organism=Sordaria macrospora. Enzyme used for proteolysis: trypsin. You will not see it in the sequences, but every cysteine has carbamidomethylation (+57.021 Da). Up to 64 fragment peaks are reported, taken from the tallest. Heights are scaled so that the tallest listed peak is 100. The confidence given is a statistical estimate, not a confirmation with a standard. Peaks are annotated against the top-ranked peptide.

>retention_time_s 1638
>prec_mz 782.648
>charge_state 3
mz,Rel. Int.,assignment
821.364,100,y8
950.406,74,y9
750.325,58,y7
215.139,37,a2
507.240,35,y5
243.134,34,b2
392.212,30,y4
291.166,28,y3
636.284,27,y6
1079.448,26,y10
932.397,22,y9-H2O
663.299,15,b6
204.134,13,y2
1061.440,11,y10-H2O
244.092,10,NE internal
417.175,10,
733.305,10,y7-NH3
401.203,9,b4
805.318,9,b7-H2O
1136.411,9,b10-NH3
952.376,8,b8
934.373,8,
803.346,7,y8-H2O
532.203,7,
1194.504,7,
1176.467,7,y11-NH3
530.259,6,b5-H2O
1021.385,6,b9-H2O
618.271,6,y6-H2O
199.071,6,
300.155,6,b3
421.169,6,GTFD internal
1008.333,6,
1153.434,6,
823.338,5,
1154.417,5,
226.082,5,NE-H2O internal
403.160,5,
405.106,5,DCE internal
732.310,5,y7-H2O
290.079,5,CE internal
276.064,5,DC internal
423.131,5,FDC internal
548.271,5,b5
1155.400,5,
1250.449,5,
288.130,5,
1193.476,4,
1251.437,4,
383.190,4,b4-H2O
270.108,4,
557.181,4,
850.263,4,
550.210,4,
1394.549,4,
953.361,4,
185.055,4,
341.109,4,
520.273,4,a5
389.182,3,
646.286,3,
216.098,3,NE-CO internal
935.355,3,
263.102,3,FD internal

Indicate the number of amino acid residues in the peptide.
It has 21 residues.

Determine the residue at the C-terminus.
K, that is, lysine.

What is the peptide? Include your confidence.
#1 IEGTFDCESNNEEANEDTSGK | almost certain, 99%

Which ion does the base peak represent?
That peak, m/z 821.364, is y8: the last 8 residues (ANEDTSGK), charge 1+.

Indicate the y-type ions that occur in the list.
y2, y3, y4, y5, y6, y7, y8, y9 and y10.